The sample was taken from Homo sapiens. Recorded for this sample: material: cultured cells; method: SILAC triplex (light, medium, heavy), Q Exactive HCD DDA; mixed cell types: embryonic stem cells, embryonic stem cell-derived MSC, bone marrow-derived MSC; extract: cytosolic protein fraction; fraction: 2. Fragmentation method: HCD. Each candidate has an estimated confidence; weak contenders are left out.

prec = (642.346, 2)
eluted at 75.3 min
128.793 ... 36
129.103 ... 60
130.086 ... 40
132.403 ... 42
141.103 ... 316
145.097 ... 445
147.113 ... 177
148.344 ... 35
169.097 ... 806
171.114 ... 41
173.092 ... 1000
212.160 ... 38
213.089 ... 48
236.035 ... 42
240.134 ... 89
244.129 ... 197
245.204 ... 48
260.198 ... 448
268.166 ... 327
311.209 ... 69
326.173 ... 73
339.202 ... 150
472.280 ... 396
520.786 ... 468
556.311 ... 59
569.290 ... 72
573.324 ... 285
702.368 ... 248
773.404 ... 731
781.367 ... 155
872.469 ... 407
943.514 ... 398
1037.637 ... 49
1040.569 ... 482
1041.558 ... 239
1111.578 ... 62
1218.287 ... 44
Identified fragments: y1 +K (147.113), y2 +I (260.198), y4 +PD (472.280), y5 +T (573.324), y6 +E (702.368), y7 +A (773.404), y8 +V (872.469), y9 +A (943.514), y10 +P (1040.569), y10^2 (520.786), y11^2 +A (556.311), b2 +TA (173.092), b3 +A (244.129), y1-H2O (129.103), y1-NH3 (130.086), a2 (145.097), AP-CO internal (141.103), AP internal (169.097), AV internal (171.114), PD internal (213.089), AAP internal (240.134), PAV internal (268.166), PDI internal (326.173), APAV internal (339.202), PAVAET internal (569.290)
Leading candidate: TAAPAVAETPDIK
Posterior probability: 99%
Modified residues: none
Elemental formula: C56H94N14O20
Calculated monoisotopic mass: 1282.6769 Da
From protein: Small ribosomal subunit protein uS7 (RPS5, P46782)
Protein's organism: Homo sapiens
Observed mass: 1282.677 Da
Stretches of unproven order: T1-A2, P10-D11